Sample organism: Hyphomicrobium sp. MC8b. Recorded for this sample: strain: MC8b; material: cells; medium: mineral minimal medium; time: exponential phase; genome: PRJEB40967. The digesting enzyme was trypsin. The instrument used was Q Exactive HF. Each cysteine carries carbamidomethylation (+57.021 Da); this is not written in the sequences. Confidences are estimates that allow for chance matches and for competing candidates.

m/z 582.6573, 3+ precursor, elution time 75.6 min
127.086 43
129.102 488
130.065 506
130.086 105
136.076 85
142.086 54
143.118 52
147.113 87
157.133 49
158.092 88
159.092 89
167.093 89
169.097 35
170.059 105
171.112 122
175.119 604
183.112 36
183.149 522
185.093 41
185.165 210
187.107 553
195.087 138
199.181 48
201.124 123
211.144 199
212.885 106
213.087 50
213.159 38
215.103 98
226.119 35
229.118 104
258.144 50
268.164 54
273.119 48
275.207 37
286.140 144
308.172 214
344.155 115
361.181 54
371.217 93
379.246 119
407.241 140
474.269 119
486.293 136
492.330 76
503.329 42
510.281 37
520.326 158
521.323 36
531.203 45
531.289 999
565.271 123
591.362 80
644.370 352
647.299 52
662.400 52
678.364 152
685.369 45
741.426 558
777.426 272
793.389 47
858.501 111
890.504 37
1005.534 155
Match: VIGHLAADLDPLGLADR
Confidence in the match: 50%
Lower-ranked matches: VIGHLAADLDPLGIADR [50%]
I/L variants: identical fragment masses.
Fragment assignments (best match): internal IG-CO (143.118), y1-NH3 (158.092), internal GH-CO (167.093), internal IG (171.112), y1 (175.119), internal PL-CO (183.149), internal DP-CO (185.093), a2 (185.165), internal GH (195.087), internal DL-CO (201.124), internal PL (211.144), internal DP (213.087), b2 (213.159), internal DL (229.118), internal PLG (268.164), y2-NH3 (273.119), internal IGH (308.172), y3-NH3 (344.155), y3 (361.181), y7(2+) (371.217), a4 (379.246), b4 (407.241), y4 (474.269), a5 (492.330), b5 (520.326), y5 (531.289), b6 (591.362), y6 (644.370), b7 (662.400), y7 (741.426), b8 (777.426), b9 (890.504), b10 (1005.534)